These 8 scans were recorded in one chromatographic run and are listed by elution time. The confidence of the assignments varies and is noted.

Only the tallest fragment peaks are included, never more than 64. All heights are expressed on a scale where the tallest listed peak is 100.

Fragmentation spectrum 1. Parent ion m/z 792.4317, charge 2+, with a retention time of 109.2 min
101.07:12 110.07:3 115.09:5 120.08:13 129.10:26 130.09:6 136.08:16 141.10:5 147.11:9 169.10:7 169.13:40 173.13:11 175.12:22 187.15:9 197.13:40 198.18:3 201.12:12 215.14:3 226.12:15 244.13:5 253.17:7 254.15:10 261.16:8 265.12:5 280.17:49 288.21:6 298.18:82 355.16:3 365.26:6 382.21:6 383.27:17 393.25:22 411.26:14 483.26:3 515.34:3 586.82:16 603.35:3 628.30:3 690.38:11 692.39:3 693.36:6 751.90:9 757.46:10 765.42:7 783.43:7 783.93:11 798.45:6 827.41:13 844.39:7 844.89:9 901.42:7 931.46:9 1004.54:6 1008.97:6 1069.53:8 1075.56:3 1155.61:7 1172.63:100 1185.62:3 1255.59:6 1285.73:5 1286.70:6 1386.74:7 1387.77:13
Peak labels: 101.07 is immonium Q, 129.10 is y1-H2O, 130.09 is y1-NH3, 141.10 is int. PA-CO, 147.11 is y1, 169.10 is int. PA, 169.13 is a2, 173.13 is int. VT-CO, 187.15 is int. TI-CO, 197.13 is b2, 201.12 is int. VT, 215.14 is int. TI, 280.17 is b3-H2O, 298.18 is b3, 383.27 is a4, 393.25 is b4-H2O, 411.26 is b4, 483.26 is int. PASQV, 586.82 is y11^2, 603.35 is y5, 690.38 is y6, 783.43 is p-NH3^2, 783.93 is p-NH3^2 isotope, 1004.54 is y9, 1075.56 is y10, 1155.61 is y11-NH3, 1172.63 is y11, 1285.73 is y12
Peptide matches: {"PVTIPASQVSTQNLK as its M+1 isotope": 0.90}
Species: Homo sapiens

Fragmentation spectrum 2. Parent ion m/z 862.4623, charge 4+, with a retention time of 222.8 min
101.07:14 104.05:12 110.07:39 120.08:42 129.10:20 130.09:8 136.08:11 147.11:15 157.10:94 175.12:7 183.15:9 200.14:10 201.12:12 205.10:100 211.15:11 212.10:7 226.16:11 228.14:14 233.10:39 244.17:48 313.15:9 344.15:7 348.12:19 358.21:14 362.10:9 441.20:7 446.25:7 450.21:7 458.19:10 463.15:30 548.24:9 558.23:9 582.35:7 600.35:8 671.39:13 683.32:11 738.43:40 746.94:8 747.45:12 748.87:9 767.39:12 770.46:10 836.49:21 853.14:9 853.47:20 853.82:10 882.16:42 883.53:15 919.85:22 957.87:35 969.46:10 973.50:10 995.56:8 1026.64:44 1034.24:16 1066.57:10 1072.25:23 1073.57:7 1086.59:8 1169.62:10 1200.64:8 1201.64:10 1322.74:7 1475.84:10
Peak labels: 104.05 is immonium M, 110.07 is immonium H, 120.08 is immonium F, 129.10 is y1-H2O, 130.09 is y1-NH3, 147.11 is y1, 183.15 is int. PL-CO, 200.14 is int. LN-CO, 201.12 is int. LS, 205.10 is a2, 211.15 is int. PL, 212.10 is int. PN, 226.16 is y2-H2O, 228.14 is int. LN, 233.10 is b2, 244.17 is y2, 313.15 is int. PNT, 344.15 is int. DDL, 348.12 is b3, 358.21 is y3, 362.10 is int. MDD, 450.21 is int. PNTH, 458.19 is int. DDLN, 463.15 is b4, 558.23 is b5-H2O, 582.35 is y10^2, 738.43 is y13^2, 836.49 is y15^2, 853.14 is y23^3, 882.16 is y24^3, 919.85 is y25^3, 957.87 is y26^3, 995.56 is y27^3, 1026.64 is y9, 1072.25 is y29^3, 1322.74 is y24^2, 1475.84 is y13
Peptide matches: {"TMDDLNLSTSEALRIDPVPNTHPLLVFVNPK": 0.99}
Species: Homo sapiens

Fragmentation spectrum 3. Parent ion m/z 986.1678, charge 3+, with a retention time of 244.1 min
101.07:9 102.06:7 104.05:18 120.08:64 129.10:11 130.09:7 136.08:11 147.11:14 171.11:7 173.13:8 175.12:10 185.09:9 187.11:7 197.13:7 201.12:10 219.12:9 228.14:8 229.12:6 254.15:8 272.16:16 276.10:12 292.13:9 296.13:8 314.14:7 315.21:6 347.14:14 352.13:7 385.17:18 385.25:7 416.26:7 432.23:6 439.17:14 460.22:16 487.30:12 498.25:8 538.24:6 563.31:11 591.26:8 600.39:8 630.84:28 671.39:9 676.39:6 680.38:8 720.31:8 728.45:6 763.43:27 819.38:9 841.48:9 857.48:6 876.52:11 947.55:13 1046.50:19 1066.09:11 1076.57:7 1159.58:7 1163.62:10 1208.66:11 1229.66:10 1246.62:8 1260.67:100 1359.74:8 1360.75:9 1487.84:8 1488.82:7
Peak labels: 102.06 is immonium E, 104.05 is immonium M, 120.08 is immonium F, 129.10 is y1-H2O, 130.09 is y1-NH3, 147.11 is y1, 173.13 is int. LS-CO, 185.09 is int. PS, 197.13 is int. VP, 201.12 is int. LS, 228.14 is int. NL, 229.12 is int. EV, 254.15 is int. AIS-H2O, 272.16 is int. AIS, 276.10 is b3, 292.13 is int. SGF, 296.13 is int. PSE-H2O, 314.14 is int. PSE, 347.14 is b4, 352.13 is int. GFM[Oxidation], 385.17 is int. PSEA, 385.25 is int. AISL, 432.23 is a5, 439.17 is int. SGFM[Oxidation], 460.22 is b5, 498.25 is int. PSEAI, 563.31 is y5, 591.26 is b6, 630.84 is y12^2, 676.39 is y6, 680.38 is y13^2, 720.31 is b7, 763.43 is y7, 819.38 is b8, 876.52 is y8, 947.55 is y9, 1046.50 is b10, 1076.57 is y10, 1159.58 is b11, 1163.62 is y11, 1246.62 is b12, 1260.67 is y12, 1359.74 is y13, 1360.75 is y13 isotope
Peptide matches: {"SGMALMEVNLLSGFM[Oxidation]VPSEAISLSETVK": 0.99}
Species: Homo sapiens

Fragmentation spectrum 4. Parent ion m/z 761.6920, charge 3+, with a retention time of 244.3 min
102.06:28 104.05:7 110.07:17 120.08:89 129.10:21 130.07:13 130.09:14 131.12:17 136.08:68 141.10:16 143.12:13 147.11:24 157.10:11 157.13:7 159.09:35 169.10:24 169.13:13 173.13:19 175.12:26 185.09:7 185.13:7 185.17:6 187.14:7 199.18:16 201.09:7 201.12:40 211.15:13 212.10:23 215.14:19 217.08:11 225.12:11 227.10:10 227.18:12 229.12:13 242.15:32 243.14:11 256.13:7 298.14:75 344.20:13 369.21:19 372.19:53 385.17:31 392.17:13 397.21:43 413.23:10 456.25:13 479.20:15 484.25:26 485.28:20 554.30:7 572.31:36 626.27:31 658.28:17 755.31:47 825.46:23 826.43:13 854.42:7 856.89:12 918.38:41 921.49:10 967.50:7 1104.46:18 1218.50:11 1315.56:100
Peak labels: 102.06 is immonium E, 120.08 is immonium F, 136.08 is immonium Y, 141.10 is int. PA-CO, 157.10 is int. SP-CO, 159.09 is immonium W, 169.10 is int. PA, 173.13 is int. LS-CO, 175.12 is y1, 185.09 is int. SP, 199.18 is int. LL-CO, 201.09 is int. AE, 201.12 is int. LS, 212.10 is int. PN, 227.18 is int. LL, 229.12 is int. EV, 256.13 is int. SPA, 298.14 is int. PAE, 344.20 is a3, 369.21 is int. LSPA, 372.19 is b3, 385.17 is int. SPAE, 392.17 is y3, 397.21 is int. PAEV, 479.20 is y4, 485.28 is b4, 554.30 is b5-H2O, 572.31 is b5, 626.27 is y5, 658.28 is y10^2, 755.31 is y6, 918.38 is y7, 1104.46 is y8, 1218.50 is y9, 1315.56 is y10
Peptide matches: {"[Gln->pyro-Glu]-QFLLSPAEVPNWYEFSGC[Carbamidomethyl]R": 0.99}
Species: Homo sapiens

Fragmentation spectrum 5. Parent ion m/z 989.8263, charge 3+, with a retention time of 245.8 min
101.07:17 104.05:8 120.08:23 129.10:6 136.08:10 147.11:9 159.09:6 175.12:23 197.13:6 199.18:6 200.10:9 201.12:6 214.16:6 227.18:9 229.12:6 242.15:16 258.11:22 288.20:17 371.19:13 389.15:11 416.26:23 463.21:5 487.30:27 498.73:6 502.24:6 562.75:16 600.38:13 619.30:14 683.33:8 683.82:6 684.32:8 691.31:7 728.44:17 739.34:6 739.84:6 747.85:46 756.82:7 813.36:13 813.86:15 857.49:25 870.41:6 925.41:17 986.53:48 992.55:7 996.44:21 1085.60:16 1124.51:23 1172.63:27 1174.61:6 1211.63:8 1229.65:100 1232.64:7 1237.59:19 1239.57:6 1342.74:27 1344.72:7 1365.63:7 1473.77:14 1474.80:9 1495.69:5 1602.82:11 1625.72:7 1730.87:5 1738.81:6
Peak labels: 101.07 is immonium Q, 104.05 is immonium M, 136.08 is immonium Y, 175.12 is y1, 200.10 is int. AQ, 201.12 is int. VE-CO, 214.16 is int. QL-CO, 229.12 is int. VE, 242.15 is int. QL, 258.11 is int. QE, 288.20 is y2, 371.19 is int. IQE, 389.15 is int. QEM, 416.26 is y3, 463.21 is b7^2, 487.30 is y4, 498.73 is b8^2, 502.24 is int. IQEM, 562.75 is b9^2, 600.38 is y5, 619.30 is b10^2, 683.33 is b11^2, 728.44 is y6, 739.34 is b12-NH3^2, 739.84 is b12-NH3^2 isotope, 747.85 is b12^2, 813.36 is b13^2, 813.86 is b13^2 isotope, 857.49 is y7, 925.41 is b7, 986.53 is y8, 996.44 is b8, 1085.60 is y9, 1124.51 is b9, 1172.63 is y10, 1211.63 is y11-H2O, 1229.65 is y11, 1237.59 is b10, 1342.74 is y12, 1365.63 is b11, 1473.77 is y13, 1602.82 is y14, 1625.72 is b13, 1730.87 is y15, 1738.81 is b14
Peptide matches: {"GRYC[Carbamidomethyl]M[Oxidation]QLAQIQEMIGSVEEQLAQLR": 0.99}
Species: Homo sapiens

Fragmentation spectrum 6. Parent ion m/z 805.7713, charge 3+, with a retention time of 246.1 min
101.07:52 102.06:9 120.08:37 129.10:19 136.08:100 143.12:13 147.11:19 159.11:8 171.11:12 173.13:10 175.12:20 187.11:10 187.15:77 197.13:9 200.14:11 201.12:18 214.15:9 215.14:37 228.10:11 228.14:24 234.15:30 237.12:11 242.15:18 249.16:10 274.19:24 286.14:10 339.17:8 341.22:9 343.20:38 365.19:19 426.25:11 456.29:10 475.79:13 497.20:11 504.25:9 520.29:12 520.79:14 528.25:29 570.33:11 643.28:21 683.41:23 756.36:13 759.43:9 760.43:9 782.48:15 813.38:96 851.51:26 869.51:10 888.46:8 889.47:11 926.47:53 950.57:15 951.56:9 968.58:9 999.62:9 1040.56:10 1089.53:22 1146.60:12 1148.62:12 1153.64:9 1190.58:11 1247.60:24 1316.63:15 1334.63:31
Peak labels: 101.07 is immonium Q, 129.10 is y1-H2O, 136.08 is immonium Y, 143.12 is int. LG-CO, 147.11 is y1, 159.11 is int. VS-CO, 171.11 is int. LG, 173.13 is int. IS-CO, 187.11 is int. VS, 187.15 is a2, 197.13 is b2-H2O, 200.14 is int. IN-CO, 201.12 is int. IS, 214.15 is int. LQ-CO, 215.14 is b2, 228.14 is int. IN, 234.15 is y2, 242.15 is int. LQ, 286.14 is int. GLD, 341.22 is int. INL, 343.20 is b3, 365.19 is y3, 456.29 is b4, 528.25 is y4, 570.33 is b5, 643.28 is y5, 683.41 is b6, 756.36 is y6, 782.48 is b7, 813.38 is y7, 851.51 is b8-H2O, 869.51 is b8, 926.47 is y8, 950.57 is b9-H2O, 951.56 is b9-NH3, 968.58 is b9, 1089.53 is y9, 1148.62 is y21-H2O^2, 1190.58 is y10, 1247.60 is y11, 1316.63 is y12-H2O, 1334.63 is y12
Peptide matches: {"TLQINLVSVISGTYLGLDYMSK": 0.99}
Species: Homo sapiens

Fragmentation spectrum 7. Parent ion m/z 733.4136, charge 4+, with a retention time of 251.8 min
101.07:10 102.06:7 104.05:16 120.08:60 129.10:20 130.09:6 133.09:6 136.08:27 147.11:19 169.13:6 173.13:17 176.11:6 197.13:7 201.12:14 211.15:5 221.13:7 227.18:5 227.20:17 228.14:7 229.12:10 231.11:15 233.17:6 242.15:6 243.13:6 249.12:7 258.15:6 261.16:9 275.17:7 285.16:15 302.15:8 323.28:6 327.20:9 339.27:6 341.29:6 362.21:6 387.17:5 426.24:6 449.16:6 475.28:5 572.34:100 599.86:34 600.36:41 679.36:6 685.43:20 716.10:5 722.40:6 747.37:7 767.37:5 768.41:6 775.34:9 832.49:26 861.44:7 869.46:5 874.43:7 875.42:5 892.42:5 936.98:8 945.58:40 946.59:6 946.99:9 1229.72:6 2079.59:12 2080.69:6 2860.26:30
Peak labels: 101.07 is immonium Q, 102.06 is immonium E, 104.05 is immonium M, 120.08 is immonium F, 129.10 is y1-H2O, 130.09 is y1-NH3, 147.11 is y1, 173.13 is int. LS-CO, 201.12 is int. LS, 211.15 is int. IP, 221.13 is a2, 227.18 is int. IL, 228.14 is int. LN, 231.11 is b2-H2O, 243.13 is int. LE, 249.12 is b2, 258.15 is y2-NH3, 261.16 is int. LF, 275.17 is y2, 285.16 is int. ING, 302.15 is b3-H2O, 327.20 is int. LNV, 362.21 is y3, 426.24 is int. PLSQ, 475.28 is y4, 572.34 is y5, 685.43 is y6, 775.34 is b8-H2O, 832.49 is y7, 874.43 is b9-H2O, 892.42 is b9, 945.58 is y8, 1229.72 is y11
Peptide matches: {"FTAPSMASVLEQLNVINGILFIPLSQK": 0.90}
Species: Homo sapiens

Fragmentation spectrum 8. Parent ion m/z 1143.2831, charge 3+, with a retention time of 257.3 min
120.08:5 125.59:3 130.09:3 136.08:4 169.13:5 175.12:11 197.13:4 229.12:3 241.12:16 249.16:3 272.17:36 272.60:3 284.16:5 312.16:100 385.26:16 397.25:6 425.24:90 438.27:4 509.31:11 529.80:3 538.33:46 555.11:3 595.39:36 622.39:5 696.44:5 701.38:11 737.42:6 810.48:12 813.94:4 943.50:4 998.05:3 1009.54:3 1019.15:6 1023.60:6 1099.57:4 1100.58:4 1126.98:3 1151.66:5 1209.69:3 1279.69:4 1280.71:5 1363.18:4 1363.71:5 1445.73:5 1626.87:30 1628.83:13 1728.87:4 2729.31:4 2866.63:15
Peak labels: 120.08 is immonium F, 136.08 is immonium Y, 175.12 is y1, 272.17 is y2, 385.26 is y3, 438.27 is int. PVLQ, 509.31 is int. PVLQA, 595.39 is y5, 622.39 is int. PVLQAL, 696.44 is y6, 810.48 is y7, 813.94 is y14^2, 1023.60 is y9, 1151.66 is y10, 1279.69 is y11, 1363.71 is y24^2, 1626.87 is y14
Peptide matches: {"LQALIYPVLQALDFN[Deamidated]TPSYQQNVNTPILPR": 0.50, "LQALIYPVLQ[Deamidated]ALDFNTPSYQQNVNTPILPR": 0.35}
The doubt is over which residue is modified.

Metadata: The biological material was derived from Homo sapiens. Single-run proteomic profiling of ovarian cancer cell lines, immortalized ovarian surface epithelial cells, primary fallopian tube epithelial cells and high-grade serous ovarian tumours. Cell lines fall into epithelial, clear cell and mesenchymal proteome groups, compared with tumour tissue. The digestion used trypsin. The data were collected using HCD fragmentation.